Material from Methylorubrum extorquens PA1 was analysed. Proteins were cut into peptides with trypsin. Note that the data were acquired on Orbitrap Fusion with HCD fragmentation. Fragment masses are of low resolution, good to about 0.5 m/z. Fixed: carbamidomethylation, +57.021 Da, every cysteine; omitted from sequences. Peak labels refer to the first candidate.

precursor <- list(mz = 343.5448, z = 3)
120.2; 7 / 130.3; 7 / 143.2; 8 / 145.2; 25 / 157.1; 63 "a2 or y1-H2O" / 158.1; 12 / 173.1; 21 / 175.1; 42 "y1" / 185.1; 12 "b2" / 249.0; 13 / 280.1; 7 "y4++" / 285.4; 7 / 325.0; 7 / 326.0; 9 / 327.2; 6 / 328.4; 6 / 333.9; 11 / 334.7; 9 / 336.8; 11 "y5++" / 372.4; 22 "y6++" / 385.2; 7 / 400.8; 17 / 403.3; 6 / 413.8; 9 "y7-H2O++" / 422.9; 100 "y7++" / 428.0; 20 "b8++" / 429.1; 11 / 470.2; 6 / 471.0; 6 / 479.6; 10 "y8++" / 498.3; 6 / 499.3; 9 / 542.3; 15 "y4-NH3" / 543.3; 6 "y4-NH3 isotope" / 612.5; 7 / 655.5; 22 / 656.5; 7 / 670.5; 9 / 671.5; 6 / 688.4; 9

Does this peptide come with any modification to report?
No, none.

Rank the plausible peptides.
ALTALIRDR, confident, 98%

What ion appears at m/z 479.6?
The peak at m/z 479.6 belongs to y8++, i.e. the last 8 residues (LTALIRDR), charge 2+.

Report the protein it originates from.
Carbamoyl phosphate synthase small chain (carA, A0AAX3WGI1), residues 149 to 157.